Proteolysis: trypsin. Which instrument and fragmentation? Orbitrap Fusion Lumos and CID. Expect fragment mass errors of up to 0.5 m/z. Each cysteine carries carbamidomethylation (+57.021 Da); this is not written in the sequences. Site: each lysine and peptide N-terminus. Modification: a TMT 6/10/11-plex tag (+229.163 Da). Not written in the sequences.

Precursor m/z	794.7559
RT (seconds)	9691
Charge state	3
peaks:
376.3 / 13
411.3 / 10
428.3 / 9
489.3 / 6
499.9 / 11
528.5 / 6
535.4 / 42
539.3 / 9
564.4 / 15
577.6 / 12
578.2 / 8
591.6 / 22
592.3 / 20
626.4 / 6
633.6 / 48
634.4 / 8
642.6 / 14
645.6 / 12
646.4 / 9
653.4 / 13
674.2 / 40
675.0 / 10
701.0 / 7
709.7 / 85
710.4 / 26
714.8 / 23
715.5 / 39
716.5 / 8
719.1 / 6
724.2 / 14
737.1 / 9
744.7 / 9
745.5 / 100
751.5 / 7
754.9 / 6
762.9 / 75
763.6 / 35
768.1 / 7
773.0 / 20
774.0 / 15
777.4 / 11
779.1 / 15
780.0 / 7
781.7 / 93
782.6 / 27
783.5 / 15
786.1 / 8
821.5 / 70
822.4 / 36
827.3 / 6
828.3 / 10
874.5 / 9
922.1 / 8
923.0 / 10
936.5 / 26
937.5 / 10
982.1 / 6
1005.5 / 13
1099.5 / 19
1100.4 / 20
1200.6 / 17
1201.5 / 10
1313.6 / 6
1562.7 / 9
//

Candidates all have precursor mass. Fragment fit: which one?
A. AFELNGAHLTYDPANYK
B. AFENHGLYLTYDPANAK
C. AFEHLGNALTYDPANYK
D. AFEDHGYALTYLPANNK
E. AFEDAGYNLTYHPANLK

It is C, AFEHLGNALTYDPANYK. Count the b and y ions that match: 16 for A, 5 for B, 19 for C, 4 for D and 7 for E.

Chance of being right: 0.99
Fragment assignments:
376.3 → y1
539.3 → y2
653.4 → y3
821.5 → y5
411.3 → y5++
936.5 → y6
1099.5 → y7
1200.6 → y8
1313.6 → y9
645.6 → y15+++
827.3 → b5
499.9 → b7++
535.4 → b8++
642.6 → b10++
781.7 → b12++
633.6 → b10-H2O++
724.2 → b11++ or y4
822.4 → y5 M+1
937.5 → y6 M+1
1201.5 → y8 M+1